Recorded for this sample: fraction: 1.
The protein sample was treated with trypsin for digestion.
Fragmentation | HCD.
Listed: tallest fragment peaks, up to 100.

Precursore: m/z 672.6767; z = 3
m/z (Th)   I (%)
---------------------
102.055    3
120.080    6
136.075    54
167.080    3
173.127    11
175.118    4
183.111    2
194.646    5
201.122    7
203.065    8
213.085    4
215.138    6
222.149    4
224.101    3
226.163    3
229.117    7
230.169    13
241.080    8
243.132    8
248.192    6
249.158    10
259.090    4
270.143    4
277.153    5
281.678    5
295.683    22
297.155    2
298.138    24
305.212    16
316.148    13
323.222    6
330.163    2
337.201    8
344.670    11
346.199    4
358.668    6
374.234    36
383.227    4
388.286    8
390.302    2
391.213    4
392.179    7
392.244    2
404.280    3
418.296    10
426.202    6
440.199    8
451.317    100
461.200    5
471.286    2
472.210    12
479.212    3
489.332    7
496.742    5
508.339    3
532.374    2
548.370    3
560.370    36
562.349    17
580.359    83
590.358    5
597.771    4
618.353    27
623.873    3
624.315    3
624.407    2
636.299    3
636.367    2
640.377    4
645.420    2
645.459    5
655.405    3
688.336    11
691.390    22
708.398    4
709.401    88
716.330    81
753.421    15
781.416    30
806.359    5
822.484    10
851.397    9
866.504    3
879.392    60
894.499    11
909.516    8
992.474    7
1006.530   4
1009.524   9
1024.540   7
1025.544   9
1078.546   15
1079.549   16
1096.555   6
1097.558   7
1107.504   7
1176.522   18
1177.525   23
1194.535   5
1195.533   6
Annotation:
451.317 → y1
709.401 → y3
580.359 → y2
716.330 → b3
879.392 → b4
136.075 → immonium Y
781.416 → b4-98
618.353 → b3-98
298.138 → int LDS-18
1177.525 → b7-18+i
691.390 → y3-18
1176.522 → b7-18
562.349 → y2-18
305.212 → whole tag
316.148 → int LDS
472.210 → b1
894.499 → b5-98
173.127 → int SL-28
688.336 → a3
822.484 → y4
249.158 → int YL-28
851.397 → a4
1025.544 → y6+i
1009.524 → b6-98
243.132 → int LE
203.065 → int DS
241.080 → int EE-18
909.516 → y5
1024.540 → y6
992.474 → b5
1107.504 → b6
229.117 → int LD
201.122 → int SL
1097.558 → b7-98+i
392.179 → int YLD
120.080 → immonium F
1195.533 → b7+i
215.138 → int LE-28
1096.555 → b7-98
277.153 → int YL
281.678 → y2-18(2+)
1194.535 → b7
346.199 → y3-18(2+)
1006.530 → y6-18
259.090 → int EE
479.212 → int YLDS
636.299 → int PFYLD
102.055 → immonium E
226.163 → y1(2+)
330.163 → int SLE
471.286 → b2-98
183.111 → int SL-18
Proposed peptide: [+304.2071]-S[+79.9663]PFYLDSLEEK[+304.2071] [99%]
Modified residues: a TMTpro tag on the N-terminus, phosphorylation on S1 and a TMTpro tag on K11
Formula: C77[13C]14H141N14[15N]4O30P
Calculated monoisotopic mass: 2015.0150 Da
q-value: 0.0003